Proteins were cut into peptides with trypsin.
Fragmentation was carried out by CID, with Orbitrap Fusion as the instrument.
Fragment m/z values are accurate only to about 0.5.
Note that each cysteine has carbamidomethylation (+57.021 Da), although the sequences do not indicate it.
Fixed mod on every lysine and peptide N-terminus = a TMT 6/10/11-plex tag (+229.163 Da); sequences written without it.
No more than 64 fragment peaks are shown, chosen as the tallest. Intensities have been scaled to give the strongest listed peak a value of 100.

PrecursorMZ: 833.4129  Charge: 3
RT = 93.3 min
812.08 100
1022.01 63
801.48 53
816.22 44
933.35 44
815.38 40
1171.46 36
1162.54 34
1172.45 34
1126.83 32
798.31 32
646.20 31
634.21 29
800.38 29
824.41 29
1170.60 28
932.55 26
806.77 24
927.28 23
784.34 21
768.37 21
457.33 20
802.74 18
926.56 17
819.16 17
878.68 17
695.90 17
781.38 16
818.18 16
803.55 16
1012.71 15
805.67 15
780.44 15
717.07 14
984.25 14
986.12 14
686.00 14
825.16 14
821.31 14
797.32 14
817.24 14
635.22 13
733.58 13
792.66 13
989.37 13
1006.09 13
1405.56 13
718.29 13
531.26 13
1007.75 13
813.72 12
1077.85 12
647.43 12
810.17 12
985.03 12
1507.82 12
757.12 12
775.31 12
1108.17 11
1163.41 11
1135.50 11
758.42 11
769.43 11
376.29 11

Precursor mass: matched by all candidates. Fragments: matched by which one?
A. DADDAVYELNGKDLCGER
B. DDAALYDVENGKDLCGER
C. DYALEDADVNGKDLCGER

A, peptide DADDAVYELNGKDLCGER. Tally of matched b and y ions: 14 for A, 9 for B and 8 for C.

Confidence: secure, 99%
What each peak is:
531.26 b3
634.21 y5
635.22 y5 iso1
646.20 b4
695.90 y10 2+
717.07 b5
798.31 b6-H2O
816.22 b6
817.24 b6 iso1
927.28 y14 2+
933.35 b13 2+
989.37 b14 2+
1077.85 y17 2+
1162.54 b17 2+